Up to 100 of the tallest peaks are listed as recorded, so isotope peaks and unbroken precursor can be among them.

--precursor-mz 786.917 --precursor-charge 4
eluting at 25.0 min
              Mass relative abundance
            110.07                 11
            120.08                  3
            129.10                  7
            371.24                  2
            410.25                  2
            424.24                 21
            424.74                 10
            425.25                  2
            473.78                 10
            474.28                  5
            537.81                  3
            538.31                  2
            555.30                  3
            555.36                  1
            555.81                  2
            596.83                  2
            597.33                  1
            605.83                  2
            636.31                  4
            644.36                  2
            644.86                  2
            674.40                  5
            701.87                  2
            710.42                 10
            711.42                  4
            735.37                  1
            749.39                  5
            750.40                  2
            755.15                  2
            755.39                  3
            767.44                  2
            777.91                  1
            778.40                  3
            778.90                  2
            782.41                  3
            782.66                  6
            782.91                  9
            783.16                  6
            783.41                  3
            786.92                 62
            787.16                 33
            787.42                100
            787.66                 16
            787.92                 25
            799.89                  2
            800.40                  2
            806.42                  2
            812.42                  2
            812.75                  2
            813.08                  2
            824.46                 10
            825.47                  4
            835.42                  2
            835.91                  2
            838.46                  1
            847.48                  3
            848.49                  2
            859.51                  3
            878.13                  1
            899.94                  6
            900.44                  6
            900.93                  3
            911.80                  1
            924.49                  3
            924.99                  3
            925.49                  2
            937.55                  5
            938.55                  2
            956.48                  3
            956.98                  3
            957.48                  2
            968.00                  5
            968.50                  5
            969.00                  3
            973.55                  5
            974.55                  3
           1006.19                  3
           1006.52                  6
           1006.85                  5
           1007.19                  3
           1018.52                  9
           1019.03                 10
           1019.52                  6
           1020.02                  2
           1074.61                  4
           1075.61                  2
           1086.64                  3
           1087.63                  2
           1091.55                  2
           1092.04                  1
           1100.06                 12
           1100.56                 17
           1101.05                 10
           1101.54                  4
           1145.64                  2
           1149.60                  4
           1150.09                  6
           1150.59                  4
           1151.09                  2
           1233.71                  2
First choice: KGQVTPVHVYTSGDEAELFLNGKSQGVRK
Probability correct: 99%
Other candidates: -
Mods: none; Molecular formula: C138H222N40O44; Monoisotopic mass: 3143.6364 Da; Intensity explained: 75%; Backbone bonds with an ion: 16 of 28; Species: Akkermansia muciniphila; Neutral mass: 3143.639 Da
Labelled peaks: 110.07 -> immonium H, 120.08 -> immonium F, 129.10 -> y1-H2O, 424.24 -> b8²⁺, 424.74 -> b8²⁺ isotope, 425.25 -> b8²⁺ 2nd isotope, 473.78 -> b9²⁺, 474.28 -> b9²⁺ isotope, 555.30 -> b10²⁺, 596.83 -> b11-H2O²⁺, 597.33 -> b11-H2O²⁺ isotope, 605.83 -> b11²⁺, 674.40 -> y6, 710.42 -> b7, 711.42 -> b7 isotope, 735.37 -> b14²⁺, 782.41 -> precursor-H2O⁴⁺, 782.66 -> precursor-NH3⁴⁺, 782.91 -> precursor-NH3⁴⁺ isotope, 783.16 -> precursor-NH3⁴⁺ 2nd isotope, 783.41 -> precursor-NH3⁴⁺ 3rd isotope, 786.92 -> precursor⁴⁺, 787.16 -> precursor⁴⁺ isotope, 787.42 -> precursor⁴⁺ 2nd isotope, 799.89 -> b15²⁺, 800.40 -> b15²⁺ isotope, 812.42 -> y22³⁺, 812.75 -> y22³⁺ isotope, 813.08 -> y22³⁺ 2nd isotope, 835.42 -> b16²⁺, 835.91 -> b16²⁺ isotope, 838.46 -> y15²⁺, 847.48 -> b8, 848.49 -> b8 isotope, 859.51 -> y8, 899.94 -> b17²⁺, 900.44 -> b17²⁺ isotope, 900.93 -> b17²⁺ 2nd isotope, 924.49 -> y17²⁺, 924.99 -> y17²⁺ isotope, 925.49 -> y17²⁺ 2nd isotope, 956.48 -> b18²⁺, 956.98 -> b18²⁺ isotope, 957.48 -> b18²⁺ 2nd isotope, 968.00 -> y18²⁺, 968.50 -> y18²⁺ isotope, 969.00 -> y18²⁺ 2nd isotope, 973.55 -> y9, 974.55 -> y9 isotope, 1006.19 -> y28³⁺, 1006.52 -> y28³⁺ isotope, 1006.85 -> y28³⁺ 2nd isotope, 1007.19 -> y28³⁺ 3rd isotope, 1018.52 -> y19²⁺, 1019.03 -> y19²⁺ isotope, 1086.64 -> y10, 1091.55 -> y20-NH3²⁺, 1100.06 -> y20²⁺, 1149.60 -> y21²⁺, 1150.09 -> y21²⁺ isotope, 1150.59 -> y21²⁺ 2nd isotope, 1151.09 -> y21²⁺ 3rd isotope, 1233.71 -> y11

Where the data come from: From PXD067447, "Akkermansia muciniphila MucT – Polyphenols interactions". Species sampled: Akkermansia muciniphila ATCC BAA-835. Recorded for this sample: strain: MucT (ATCC BAA-835); material: cells; medium: basal medium; treatment: vehicle control; time: 12 h. Digestion was done with trypsin. Note that the data were acquired on Orbitrap Exploris 480 with HCD fragmentation.